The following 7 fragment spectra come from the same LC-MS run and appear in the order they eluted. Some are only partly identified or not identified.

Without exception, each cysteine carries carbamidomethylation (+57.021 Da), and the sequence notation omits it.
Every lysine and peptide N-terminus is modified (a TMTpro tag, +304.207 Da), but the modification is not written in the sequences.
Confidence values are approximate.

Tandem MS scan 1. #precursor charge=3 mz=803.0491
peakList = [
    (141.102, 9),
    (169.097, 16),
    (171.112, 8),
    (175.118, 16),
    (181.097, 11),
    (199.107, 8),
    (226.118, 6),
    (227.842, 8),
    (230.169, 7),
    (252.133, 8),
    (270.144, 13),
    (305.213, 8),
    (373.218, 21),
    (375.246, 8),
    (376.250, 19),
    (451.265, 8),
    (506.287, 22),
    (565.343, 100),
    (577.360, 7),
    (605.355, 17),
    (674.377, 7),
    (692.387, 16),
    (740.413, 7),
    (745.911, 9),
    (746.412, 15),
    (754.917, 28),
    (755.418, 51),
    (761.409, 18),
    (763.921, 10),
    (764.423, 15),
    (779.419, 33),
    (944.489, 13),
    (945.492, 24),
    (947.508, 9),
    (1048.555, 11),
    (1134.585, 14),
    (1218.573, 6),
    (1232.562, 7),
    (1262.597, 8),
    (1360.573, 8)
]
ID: SNVSSPATPTASSSSSTT(ph)PTR
Confidence in the match: speculative
Alternative assignments: SNVSSPATPTASS(ph)SSSTTPTR (speculative); SNVSSPATPTAS(ph)SSSSTTPTR (speculative); SNVSSPATPTASSS(ph)SSTTPTR (speculative)
Localization is not certain.
Ion assignments (best match): 779.419 [b5], 506.287 [b2], 373.218 [y3], 761.409 [b5-H2O], 605.355 [b3], 175.118 [y1], 692.387 [b4], 270.144 [int PAT], 1048.555 [b8], 947.508 [b7], 305.213 [whole tag], 252.133 [int PAT-H2O], 674.377 [b4-H2O], 577.360 [a3]

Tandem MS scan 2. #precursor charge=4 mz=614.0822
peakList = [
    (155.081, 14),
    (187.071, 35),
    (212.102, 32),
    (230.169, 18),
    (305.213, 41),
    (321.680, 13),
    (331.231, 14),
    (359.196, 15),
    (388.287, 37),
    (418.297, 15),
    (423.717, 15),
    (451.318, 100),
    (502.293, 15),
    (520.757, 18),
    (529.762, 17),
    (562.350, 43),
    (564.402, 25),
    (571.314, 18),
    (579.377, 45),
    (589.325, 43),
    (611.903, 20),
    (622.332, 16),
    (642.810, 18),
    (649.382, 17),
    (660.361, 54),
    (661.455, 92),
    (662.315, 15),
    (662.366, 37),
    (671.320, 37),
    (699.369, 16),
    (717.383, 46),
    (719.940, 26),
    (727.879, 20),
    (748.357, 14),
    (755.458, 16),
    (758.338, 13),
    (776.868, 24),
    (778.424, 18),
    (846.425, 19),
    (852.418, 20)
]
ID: GAS(ph)SAGEASEKEPLK
Confidence in the match: good
Alternative assignments: GASS(ph)AGEASEKEPLK (speculative)
Localization is not certain.
Monoisotopic mass: 2452.3032 Da | Share of listed intensity explained: 57%
Ion assignments (best match): 451.318 [y1], 661.455 [y3], 660.361 [b5-H3PO4], 717.383 [b6-H3PO4], 589.325 [b4-H3PO4], 562.350 [int EK], 305.213 [whole tag], 187.071 [int GE], 719.940 [y7++], 564.402 [y2], 611.903 [y5++], 846.425 [b7-H3PO4], 778.424 [int SEKE], 649.382 [int SEK], 755.458 [y8++], 502.293 [b3-H3PO4], 331.231 [y3++], 758.338 [b5]

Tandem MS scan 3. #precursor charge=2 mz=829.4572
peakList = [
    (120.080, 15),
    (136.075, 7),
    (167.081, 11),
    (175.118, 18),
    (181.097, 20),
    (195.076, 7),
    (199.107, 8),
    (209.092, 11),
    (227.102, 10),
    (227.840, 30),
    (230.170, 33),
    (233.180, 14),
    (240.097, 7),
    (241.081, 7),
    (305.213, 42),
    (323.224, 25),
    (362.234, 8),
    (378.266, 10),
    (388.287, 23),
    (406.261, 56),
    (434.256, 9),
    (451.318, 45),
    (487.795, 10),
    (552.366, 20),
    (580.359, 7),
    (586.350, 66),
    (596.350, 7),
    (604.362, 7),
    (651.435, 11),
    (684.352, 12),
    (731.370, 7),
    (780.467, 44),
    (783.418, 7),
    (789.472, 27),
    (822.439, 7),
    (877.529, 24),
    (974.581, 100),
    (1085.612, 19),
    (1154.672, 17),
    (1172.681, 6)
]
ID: TPT(ph)PPEVTK
Confidence in the match: firm
Monoisotopic mass: 1656.8985 Da | Share of listed intensity explained: 53%
Ion assignments: 974.581 [y6], 586.350 [b3-H3PO4], 406.261 [b1], 451.318 [y1], 305.213 [whole tag], 877.529 [y5], 552.366 [y2], 1154.672 [y8-H3PO4], 651.435 [y3], 209.092 [int PE-H2O], 487.795 [y6++], 227.102 [int PE], 378.266 [a1], 199.107 [int PE-CO]

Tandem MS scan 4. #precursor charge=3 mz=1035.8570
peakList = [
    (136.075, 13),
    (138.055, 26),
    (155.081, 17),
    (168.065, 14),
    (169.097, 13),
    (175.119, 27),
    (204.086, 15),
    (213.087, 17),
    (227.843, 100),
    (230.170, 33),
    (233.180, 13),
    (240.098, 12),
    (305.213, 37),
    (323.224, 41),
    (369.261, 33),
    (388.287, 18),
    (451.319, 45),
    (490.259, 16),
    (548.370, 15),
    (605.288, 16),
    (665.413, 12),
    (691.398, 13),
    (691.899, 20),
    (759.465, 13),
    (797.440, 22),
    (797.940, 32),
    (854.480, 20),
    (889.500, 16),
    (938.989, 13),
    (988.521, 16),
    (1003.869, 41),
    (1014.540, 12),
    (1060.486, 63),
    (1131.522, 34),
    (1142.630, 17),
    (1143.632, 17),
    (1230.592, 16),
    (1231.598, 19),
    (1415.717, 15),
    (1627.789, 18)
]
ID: SKSIS(ph)SSNPDLAVAPGSVDDEVSR
Confidence in the match: speculative
Alternative assignments: SKS(ph)ISSSNPDLAVAPGSVDDEVSR (speculative); SKSISS(ph)SNPDLAVAPGSVDDEVSR (speculative); SKSISSS(ph)NPDLAVAPGSVDDEVSR (speculative)
Localization is not certain.
Ion assignments (best match): 1060.486 [y10], 305.213 [whole tag], 1131.522 [y11], 797.940 [b10-H3PO4++ isotope], 175.119 [y1], 797.440 [b10-H3PO4++], 691.899 [b8-H3PO4++ isotope], 1231.598 [y12 isotope], 490.259 [y4], 605.288 [y5], 1230.592 [y12], 889.500 [b12-H3PO4++], 691.398 [b8-H3PO4++], 1014.540 [b14-H2O++]

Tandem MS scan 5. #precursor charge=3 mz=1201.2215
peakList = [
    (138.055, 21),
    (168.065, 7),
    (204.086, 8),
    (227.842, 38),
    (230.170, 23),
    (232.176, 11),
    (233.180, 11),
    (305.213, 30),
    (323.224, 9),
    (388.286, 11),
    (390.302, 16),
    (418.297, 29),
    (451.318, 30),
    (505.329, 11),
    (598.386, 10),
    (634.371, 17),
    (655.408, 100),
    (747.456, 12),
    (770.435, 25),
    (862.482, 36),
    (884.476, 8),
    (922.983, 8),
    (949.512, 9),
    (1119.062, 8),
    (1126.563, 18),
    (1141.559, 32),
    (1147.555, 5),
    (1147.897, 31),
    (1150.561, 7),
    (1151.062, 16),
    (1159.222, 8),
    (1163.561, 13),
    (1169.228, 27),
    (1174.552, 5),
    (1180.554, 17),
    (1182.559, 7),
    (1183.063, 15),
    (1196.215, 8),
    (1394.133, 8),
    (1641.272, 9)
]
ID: ISELDSM(ox)M(ox)SESDNSKS(ph)PCNNGFK
Confidence in the match: tentative
Alternative assignments: ISELDSM(ox)M(ox)S(ph)ESDNSKSPCNNGFK (speculative); ISELDSM(ox)M(ox)SES(ph)DNSKSPCNNGFK (speculative); ISELDSM(ox)M(ox)SESDNS(ph)KSPCNNGFK (speculative)
Localization is not certain.
Ion assignments (best match): 655.408 [y3], 862.482 [b5], 451.318 [y1], 305.213 [whole tag], 418.297 [b1], 634.371 [b3], 390.302 [a1], 1183.063 [b16-H3PO4++ isotope], 747.456 [b4], 505.329 [b2], 598.386 [y2], 949.512 [b6], 1182.559 [b16-H3PO4++]

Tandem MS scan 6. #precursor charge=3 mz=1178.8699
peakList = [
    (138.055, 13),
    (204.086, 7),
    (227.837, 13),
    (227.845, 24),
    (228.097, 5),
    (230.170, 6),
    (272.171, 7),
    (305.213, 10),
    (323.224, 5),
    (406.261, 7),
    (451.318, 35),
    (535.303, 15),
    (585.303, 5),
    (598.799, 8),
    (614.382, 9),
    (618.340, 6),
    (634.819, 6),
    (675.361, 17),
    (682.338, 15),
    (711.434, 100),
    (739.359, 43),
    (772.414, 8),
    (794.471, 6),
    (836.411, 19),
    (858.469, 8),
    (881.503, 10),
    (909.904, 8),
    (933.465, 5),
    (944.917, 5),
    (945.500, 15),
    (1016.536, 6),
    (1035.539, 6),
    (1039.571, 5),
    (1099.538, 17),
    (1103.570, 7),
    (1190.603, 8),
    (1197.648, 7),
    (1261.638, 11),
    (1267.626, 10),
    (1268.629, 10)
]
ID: TEM(ox)GPPPS(ph)PASTCSDASSIASSASM(ox)PYK
Confidence in the match: firm
Monoisotopic mass: 3533.5899 Da | Share of listed intensity explained: 78%
Ion assignments: 711.434 [y3], 739.359 [b4], 451.318 [y1], 836.411 [b5], 1099.538 [b8-H3PO4], 675.361 [b4-CH4SO], 535.303 [b2], 945.500 [y5], 682.338 [b3], 1261.638 [y9], 1268.629 [b10-H3PO4 isotope], 305.213 [whole tag], 881.503 [y5-CH4SO], 1267.626 [b10-H3PO4], 614.382 [y2], 1190.603 [y8], 858.469 [y4], 772.414 [b5-CH4SO], 406.261 [b1], 1103.570 [y7], 1197.648 [y9-CH4SO], 794.471 [y4-CH4SO], 1016.536 [y6], 618.340 [b3-CH4SO], 933.465 [b6], 1039.571 [y7-CH4SO]

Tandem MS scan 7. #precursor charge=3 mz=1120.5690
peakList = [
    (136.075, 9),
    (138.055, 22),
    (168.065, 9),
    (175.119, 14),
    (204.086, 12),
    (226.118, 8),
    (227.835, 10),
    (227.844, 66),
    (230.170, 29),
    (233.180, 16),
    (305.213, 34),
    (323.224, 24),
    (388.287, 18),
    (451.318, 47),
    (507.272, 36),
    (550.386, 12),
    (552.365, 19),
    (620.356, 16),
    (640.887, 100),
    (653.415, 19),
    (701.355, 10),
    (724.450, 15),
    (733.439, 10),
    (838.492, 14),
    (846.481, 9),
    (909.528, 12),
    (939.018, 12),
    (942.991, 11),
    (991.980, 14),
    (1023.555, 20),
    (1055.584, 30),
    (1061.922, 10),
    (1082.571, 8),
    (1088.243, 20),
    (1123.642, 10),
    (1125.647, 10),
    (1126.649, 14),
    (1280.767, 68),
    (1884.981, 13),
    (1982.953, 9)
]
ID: SDILKDPPS(ph)EANSIQS(ph)ANATTK
Confidence in the match: speculative
Alternative assignments: SDILKDPPSEANS(ph)IQS(ph)ANATTK (speculative); SDILKDPPS(ph)EANS(ph)IQSANATTK (speculative)
Localization is not certain.
Ion assignments (best match): 640.887 [b6++], 1280.767 [b6], 451.318 [y1], 507.272 [b2], 305.213 [whole tag], 653.415 [y3], 552.365 [y2], 620.356 [b3], 724.450 [y4], 838.492 [y5], 909.528 [y6], 733.439 [b4]

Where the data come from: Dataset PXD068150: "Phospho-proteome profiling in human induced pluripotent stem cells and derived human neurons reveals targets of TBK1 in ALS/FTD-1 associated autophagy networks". Sampled organism(s): Homo sapiens. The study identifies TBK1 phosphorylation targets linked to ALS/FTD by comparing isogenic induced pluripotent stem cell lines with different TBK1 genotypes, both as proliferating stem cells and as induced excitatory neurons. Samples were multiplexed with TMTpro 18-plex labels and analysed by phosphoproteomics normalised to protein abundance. Digested with trypsin. Fragmentation was done with HCD.